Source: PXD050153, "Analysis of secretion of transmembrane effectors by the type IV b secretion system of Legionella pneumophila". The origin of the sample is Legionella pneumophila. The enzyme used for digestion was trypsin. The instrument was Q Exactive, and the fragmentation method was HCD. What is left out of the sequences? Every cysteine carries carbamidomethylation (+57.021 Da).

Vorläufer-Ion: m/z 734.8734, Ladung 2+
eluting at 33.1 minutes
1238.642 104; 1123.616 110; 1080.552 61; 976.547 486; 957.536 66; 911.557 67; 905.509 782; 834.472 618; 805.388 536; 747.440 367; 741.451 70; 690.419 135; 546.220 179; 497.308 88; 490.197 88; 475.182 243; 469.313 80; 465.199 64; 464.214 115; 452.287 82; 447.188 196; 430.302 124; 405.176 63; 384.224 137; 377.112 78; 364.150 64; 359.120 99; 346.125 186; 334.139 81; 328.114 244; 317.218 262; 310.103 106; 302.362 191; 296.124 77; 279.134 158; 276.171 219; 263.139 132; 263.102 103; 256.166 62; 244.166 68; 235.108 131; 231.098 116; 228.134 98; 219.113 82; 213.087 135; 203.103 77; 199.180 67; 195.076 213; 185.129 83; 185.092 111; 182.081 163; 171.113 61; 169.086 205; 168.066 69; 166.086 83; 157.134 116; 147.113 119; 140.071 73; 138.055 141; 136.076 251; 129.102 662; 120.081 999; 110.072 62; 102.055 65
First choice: ETDFAASGPYIGLK
ID confidence: 99%
Precursor error: +5.2 ppm; Matched intensity: 61%; Bonds covered: 10 of 13; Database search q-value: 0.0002; Residues whose order the peaks leave open: E1-T2, P9-Y10, G12-L13
Ion assignments:
1238.642 104 (y12); 1123.616 110 (y11); 1080.552 61 (unknown); 976.547 486 (y10); 957.536 66 (unknown); 911.557 67 (unknown); 905.509 782 (y9); 834.472 618 (y8); 805.388 536 (unknown); 747.440 367 (y7); 741.451 70 (unknown); 690.419 135 (y6); 546.220 179 (b5-H2O); 497.308 88 (unknown); 490.197 88 (unknown); 475.182 243 (b4-H2O); 469.313 80 (unknown); 465.199 64 (unknown); 464.214 115 (unknown); 452.287 82 (unknown); 447.188 196 (unknown); 430.302 124 (y4); 405.176 63 (internal-DFAA); 384.224 137 (unknown); 377.112 78 (unknown); 364.150 64 (internal-TDF); 359.120 99 (unknown); 346.125 186 (b3); 334.139 81 (internal-DFA); 328.114 244 (b3-H2O); 317.218 262 (y3); 310.103 106 (unknown); 302.362 191 (unknown); 296.124 77 (unknown); 279.134 158 (unknown); 276.171 219 (unknown); 263.139 132 (unknown); 263.102 103 (internal-DF); 256.166 62 (unknown); 244.166 68 (unknown); 235.108 131 (internal-DF-CO); 231.098 116 (b2); 228.134 98 (unknown); 219.113 82 (internal-FA); 213.087 135 (b2-H2O); 203.103 77 (a2); 199.180 67 (unknown); 195.076 213 (unknown); 185.129 83 (unknown); 185.092 111 (unknown); 182.081 163 (unknown); 171.113 61 (internal-IG); 169.086 205 (unknown); 168.066 69 (unknown); 166.086 83 (unknown); 157.134 116 (unknown); 147.113 119 (y1); 140.071 73 (unknown); 138.055 141 (unknown); 136.076 251 (Y immonium); 129.102 662 (y1-H2O); 120.081 999 (F immonium); 110.072 62 (unknown); 102.055 65 (a1)